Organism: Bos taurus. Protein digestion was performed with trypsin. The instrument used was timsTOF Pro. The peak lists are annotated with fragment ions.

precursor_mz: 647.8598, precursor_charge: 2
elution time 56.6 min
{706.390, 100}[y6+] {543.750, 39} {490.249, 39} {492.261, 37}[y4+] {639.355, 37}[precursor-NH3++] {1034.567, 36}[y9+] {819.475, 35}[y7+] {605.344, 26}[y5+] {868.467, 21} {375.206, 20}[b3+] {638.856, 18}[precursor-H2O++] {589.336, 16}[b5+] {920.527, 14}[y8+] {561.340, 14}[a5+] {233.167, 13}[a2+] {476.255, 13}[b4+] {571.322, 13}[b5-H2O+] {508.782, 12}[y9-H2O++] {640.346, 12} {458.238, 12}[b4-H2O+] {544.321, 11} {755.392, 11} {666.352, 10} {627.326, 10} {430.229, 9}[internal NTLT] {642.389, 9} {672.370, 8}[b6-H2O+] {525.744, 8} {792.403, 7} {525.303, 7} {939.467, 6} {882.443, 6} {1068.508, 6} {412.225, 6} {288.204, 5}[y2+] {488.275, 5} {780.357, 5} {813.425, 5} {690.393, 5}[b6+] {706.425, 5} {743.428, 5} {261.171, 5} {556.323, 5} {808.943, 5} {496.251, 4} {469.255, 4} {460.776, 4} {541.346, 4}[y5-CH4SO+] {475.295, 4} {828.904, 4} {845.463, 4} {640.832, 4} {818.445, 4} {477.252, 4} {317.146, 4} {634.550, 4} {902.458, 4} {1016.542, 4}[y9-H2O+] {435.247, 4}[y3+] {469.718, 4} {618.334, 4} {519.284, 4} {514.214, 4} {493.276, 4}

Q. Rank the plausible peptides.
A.
* FLNTLTLGM(ox)IR 0.99